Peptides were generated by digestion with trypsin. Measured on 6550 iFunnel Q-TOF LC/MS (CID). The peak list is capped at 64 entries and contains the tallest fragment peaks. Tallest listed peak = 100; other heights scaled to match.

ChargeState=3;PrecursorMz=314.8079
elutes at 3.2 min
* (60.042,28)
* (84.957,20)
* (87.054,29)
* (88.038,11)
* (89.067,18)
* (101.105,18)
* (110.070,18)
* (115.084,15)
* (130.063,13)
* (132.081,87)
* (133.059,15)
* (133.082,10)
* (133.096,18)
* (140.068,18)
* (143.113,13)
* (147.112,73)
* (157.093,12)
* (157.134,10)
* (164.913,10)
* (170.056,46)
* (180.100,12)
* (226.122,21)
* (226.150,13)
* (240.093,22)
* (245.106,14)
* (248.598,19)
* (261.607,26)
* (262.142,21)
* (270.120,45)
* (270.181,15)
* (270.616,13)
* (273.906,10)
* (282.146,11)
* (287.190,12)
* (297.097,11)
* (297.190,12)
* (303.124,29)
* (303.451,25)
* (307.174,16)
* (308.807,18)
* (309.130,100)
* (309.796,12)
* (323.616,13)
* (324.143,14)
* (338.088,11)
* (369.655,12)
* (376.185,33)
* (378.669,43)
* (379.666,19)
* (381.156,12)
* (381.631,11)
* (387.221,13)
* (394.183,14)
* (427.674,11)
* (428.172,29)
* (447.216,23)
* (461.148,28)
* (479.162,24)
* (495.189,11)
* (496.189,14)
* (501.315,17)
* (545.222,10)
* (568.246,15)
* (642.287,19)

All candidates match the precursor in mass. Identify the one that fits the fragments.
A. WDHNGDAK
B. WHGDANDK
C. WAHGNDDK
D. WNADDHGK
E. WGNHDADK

Selected: B, WHGDANDK.

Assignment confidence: very strong
Peak assignments: [(87.05, "imm N"), (88.04, "imm D"), (110.07, "imm H"), (147.11, "y(1)"), (248.60, "b(4)^2"), (262.14, "y(2)"), (308.81, "parent-H2O^3"), (309.13, "parent-NH3^3"), (324.14, "b(2)"), (369.66, "y(7)-H2O^2"), (376.19, "y(3)"), (378.67, "y(7)^2"), (447.22, "y(4)"), (496.19, "b(4)"), (545.22, "y(5)-NH3")]